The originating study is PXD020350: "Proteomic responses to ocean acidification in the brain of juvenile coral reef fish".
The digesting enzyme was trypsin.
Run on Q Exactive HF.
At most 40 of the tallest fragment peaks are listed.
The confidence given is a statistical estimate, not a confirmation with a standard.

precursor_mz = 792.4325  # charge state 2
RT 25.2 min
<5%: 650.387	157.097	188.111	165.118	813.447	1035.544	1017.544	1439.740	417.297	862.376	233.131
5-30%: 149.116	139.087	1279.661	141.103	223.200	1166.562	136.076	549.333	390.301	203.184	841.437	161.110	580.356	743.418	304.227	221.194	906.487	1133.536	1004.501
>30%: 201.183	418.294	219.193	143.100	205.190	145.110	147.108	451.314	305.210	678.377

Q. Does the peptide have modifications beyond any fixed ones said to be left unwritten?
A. Yes, the following: an iTRAQ 8-plex tag on the N-terminus and an iTRAQ 8-plex tag on K7.

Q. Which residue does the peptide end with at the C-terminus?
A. Lysine [K].

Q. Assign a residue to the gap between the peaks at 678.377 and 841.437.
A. Difference 163.060, in line with tyrosine (Y) (residue mass 163.063).

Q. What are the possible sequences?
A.
* (itraq8)-IMEYYEK(itraq8) [99%]

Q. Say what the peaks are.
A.
* 451.31 = y1
* 580.36 = y2
* 743.42 = y3
* 906.49 = y4
* 1166.56 = y6
* 418.29 = b1
* 549.33 = b2
* 678.38 = b3
* 841.44 = b4
* 1004.50 = b5
* 1133.54 = b6
* 390.30 = a1
* 650.39 = a3
* 813.45 = a4
* 136.08 = imm(Y)
* 305.21 = tag ion

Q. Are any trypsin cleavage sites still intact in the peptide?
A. Missed cleavages: none.

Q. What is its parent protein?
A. ATPase H+ transporting V1 subunit E1a (A0A3Q1GAH8), residues 53 to 59; it is shared, with other genes numbering 2.